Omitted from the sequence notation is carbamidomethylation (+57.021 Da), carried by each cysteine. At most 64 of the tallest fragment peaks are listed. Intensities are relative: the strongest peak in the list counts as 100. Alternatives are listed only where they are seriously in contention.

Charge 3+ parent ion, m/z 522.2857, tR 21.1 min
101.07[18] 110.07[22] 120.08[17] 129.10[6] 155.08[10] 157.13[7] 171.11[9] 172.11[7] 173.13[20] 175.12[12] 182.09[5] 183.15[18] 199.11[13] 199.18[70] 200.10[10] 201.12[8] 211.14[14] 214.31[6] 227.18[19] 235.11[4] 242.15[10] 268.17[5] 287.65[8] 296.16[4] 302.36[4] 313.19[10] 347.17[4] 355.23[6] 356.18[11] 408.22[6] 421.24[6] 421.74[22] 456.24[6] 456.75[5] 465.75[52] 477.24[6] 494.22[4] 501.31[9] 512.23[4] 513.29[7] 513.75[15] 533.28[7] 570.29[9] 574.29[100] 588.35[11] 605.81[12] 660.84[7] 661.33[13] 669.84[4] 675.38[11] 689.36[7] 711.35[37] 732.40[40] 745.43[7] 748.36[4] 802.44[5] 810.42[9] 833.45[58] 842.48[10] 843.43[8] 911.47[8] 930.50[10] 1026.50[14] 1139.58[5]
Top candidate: LLQAIDTVHPGSASR, probability 99%
Formula: C67H113N21O22; Error: -1.0 ppm; Matched intensity: 55%; Bond coverage: 10 of 14; Protein match: Type 4 adapter protein IcmW (icmW, Q5ZS31); Neutral mass: 1563.835 Da; Order taken from the database: G11-S14
Assigned peaks:
101.07,imm. Q
110.07,imm. H
155.08,int PG
172.11,int QA-CO
173.13,int TV-CO
175.12,y(1)
199.18,a(2)
200.10,int QA
201.12,int TV
227.18,b(2)
242.15,int LQ
287.65,y(6)(2+)
313.19,int LQA
347.17,y(7)-H2O(2+)
355.23,b(3)
356.18,y(7)(2+)
456.24,y(9)(2+)
477.24,y(5)
513.75,y(10)(2+)
570.29,y(11)(2+)
574.29,y(6)
605.81,y(12)(2+)
660.84,y(13)-H2O(2+)
661.33,y(13)-NH3(2+)
669.84,y(13)(2+)
711.35,y(7)
810.42,y(8)
911.47,y(9)
1026.50,y(10)
1139.58,y(11)

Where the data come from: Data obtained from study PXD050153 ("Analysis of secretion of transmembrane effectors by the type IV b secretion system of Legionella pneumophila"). The sample under study is from Legionella pneumophila. Digestion was done with trypsin. Instrument = Q Exactive; fragmentation = HCD.